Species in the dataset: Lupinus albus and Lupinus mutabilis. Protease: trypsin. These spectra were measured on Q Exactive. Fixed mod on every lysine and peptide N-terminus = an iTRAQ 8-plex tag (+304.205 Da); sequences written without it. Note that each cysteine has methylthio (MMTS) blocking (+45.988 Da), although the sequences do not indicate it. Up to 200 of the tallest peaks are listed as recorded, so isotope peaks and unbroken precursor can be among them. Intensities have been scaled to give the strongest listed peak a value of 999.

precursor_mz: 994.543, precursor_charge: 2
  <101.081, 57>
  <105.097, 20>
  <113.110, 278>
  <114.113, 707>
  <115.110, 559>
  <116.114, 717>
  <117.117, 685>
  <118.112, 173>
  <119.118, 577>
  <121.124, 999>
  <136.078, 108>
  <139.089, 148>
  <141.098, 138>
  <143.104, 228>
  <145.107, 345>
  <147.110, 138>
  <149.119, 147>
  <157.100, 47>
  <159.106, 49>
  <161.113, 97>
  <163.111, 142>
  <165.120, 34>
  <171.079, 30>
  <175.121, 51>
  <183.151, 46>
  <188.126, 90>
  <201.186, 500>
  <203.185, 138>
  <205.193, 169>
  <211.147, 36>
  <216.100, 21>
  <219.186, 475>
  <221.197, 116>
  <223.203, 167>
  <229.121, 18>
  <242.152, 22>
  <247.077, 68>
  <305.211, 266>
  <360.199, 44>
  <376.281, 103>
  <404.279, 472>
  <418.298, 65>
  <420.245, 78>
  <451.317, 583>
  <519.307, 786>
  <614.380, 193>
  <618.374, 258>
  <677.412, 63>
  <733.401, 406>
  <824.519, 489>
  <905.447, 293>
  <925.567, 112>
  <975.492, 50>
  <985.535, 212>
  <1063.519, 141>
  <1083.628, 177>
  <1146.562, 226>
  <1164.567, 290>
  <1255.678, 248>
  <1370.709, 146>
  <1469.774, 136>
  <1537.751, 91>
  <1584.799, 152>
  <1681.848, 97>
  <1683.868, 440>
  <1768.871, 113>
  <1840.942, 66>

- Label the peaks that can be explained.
  519.307 = b2, 116.114 = reporter, 114.113 = reporter, 117.117 = reporter, 451.317 = y1, 119.118 = reporter, 115.110 = reporter, 824.519 = y4, 404.279 = b1, 733.401 = b4, 905.447 = b6, 1164.567 = b9, 113.110 = reporter, 305.211 = intact tag, 618.374 = b3, 1255.678 = y9, 1146.562 = b9-H2O, 985.535 = prec-H2O(2+), 614.380 = y2, 1083.628 = y7, 118.112 = reporter, 1584.799 = y12, 1370.709 = y10, 1063.519 = b8, 1469.774 = y11, 925.567 = y5, 136.078 = imm(Y), 376.281 = a1, 1537.751 = b12

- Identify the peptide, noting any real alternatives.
  VDVN[Deamidated]GDSATPLYK
How sure: secure

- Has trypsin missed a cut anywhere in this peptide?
  It has none.

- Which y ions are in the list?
  y1, y2, y4, y5, y7, y9, y10, y11 and y12.

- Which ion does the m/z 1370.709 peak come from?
  m/z 1370.709 corresponds to y10, i.e. the last 10 residues (NGDSATPLYK), charge 1+.